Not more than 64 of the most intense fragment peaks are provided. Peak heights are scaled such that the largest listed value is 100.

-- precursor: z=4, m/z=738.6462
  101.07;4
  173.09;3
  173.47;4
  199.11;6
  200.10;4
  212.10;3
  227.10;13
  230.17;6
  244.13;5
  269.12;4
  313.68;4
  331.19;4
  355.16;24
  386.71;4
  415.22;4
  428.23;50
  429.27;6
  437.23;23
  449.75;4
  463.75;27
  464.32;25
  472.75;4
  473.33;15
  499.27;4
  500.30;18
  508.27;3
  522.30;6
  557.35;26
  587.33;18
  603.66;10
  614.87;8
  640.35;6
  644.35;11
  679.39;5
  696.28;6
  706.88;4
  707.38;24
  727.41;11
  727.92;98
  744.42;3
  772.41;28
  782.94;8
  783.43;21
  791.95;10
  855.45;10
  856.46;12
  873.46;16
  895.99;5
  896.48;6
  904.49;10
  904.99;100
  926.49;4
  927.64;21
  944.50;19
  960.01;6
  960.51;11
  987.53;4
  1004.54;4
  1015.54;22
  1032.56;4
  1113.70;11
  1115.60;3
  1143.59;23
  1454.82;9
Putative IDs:
1) (tmt)-QAASGQTAAQPEQPEDGEPK(tmt)PK(tmt) | almost certain, 98%
Elemental formula: C118[13C]12H210N31[15N]3O43 | Error: -1.6 ppm | Explained intensity: 76% | Cleavages seen: 17 of 21 | Protein: Uncharacterized protein (CTHT_0000880, G0RYX1) | Location: 245-266 | Stretches of unproven order: Q1-A2, G17-E18, P19-K20, P21-K22
Fragment assignments: 101.07 (imm(Q)); 173.09 (internal TA); 199.11 (internal PE-CO); 200.10 (internal AQ); 227.10 (internal PE); 230.17 (whole tag); 244.13 (internal TAA); 355.16 (internal QPE); 429.27 (b2); 464.32 (y4++); 473.33 (y2); 500.30 (b3); 557.35 (y6++); 587.33 (b4); 603.66 (y12+++); 614.87 (y7++); 644.35 (b5); 679.39 (y8++); 696.28 (internal PEQPED); 727.92 (y9++); 744.42 (a6); 772.41 (b6); 782.94 (y10-H2O++); 783.43 (y10-NH3++); 791.95 (y10++); 855.45 (b7-H2O); 856.46 (y11++); 873.46 (b7); 895.99 (y12-H2O++); 896.48 (y12-NH3++); 904.99 (y12++); 926.49 (b8-H2O); 927.64 (y4); 944.50 (b8); 960.01 (y13-H2O++); 960.51 (y13-NH3++); 1004.54 (y14++); 1015.54 (b9); 1113.70 (y6); 1115.60 (a10); 1143.59 (b10); 1454.82 (y9)

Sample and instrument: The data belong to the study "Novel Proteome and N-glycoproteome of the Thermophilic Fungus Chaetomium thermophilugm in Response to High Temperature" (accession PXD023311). Sampled organism(s): Thermochaetoides thermophila. Recorded for this sample: strain: CGMCC 3.17990; material: mycelium; medium: CCM medium; time: 3 days growth; temperature: 30, 50 and 55 °C mixed in one TMT set; fraction: 4. The digest was prepared with trypsin. Setup: Q Exactive Plus, HCD.